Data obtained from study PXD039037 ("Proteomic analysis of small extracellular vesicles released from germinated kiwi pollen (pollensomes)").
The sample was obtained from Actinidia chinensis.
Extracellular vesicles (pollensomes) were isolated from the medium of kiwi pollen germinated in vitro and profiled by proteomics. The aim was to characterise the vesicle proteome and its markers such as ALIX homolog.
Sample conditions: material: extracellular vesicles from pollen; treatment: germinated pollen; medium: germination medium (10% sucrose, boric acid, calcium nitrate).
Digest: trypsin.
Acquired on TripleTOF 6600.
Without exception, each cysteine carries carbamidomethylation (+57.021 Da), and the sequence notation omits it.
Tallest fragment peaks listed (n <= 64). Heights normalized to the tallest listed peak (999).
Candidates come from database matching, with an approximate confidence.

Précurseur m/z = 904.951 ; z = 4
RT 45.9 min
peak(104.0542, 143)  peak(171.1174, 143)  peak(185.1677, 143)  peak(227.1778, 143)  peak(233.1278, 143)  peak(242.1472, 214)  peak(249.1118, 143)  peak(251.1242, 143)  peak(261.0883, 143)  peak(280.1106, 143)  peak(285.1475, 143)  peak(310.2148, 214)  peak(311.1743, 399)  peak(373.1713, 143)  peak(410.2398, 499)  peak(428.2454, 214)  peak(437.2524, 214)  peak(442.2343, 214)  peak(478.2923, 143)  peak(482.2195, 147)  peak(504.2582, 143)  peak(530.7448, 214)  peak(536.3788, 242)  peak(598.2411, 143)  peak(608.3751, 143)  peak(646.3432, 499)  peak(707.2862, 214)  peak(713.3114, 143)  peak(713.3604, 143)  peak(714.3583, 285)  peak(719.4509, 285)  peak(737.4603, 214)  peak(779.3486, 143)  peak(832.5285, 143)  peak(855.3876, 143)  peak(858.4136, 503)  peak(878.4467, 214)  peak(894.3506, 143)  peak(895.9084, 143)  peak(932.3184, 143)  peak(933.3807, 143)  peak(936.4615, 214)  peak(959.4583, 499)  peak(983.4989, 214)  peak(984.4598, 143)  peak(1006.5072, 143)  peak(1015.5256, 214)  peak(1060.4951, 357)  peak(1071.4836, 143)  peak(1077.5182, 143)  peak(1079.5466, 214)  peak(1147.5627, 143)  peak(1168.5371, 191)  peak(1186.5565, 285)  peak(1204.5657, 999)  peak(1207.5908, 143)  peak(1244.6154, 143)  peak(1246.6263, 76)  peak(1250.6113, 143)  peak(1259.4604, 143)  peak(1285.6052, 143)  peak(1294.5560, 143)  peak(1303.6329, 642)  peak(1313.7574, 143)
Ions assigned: 437.2524 y3 | 714.3583 y5 | 858.4136 y7 | 959.4583 y8 | 1060.4951 y9 | 1204.5657 y11 | 1303.6329 y12 | 242.1472 b2 | 428.2454 b4 | 737.4603 b7 | 1186.5565 y11-H2O | 1285.6052 y12-H2O | 311.1743 b3-H2O | 410.2398 b4-H2O | 719.4509 b7-H2O | 832.5285 b8-H2O | 310.2148 int VPL | 608.3751 int PLVIGQ | 104.0542 imm(M)
Shortlist: {"IQSVPLVIGQFMEMVDQNNGIVGSTTGSNYYVR": "probable, 90%"}
Modifications: none; Calculated monoisotopic mass: 3615.7702 Da; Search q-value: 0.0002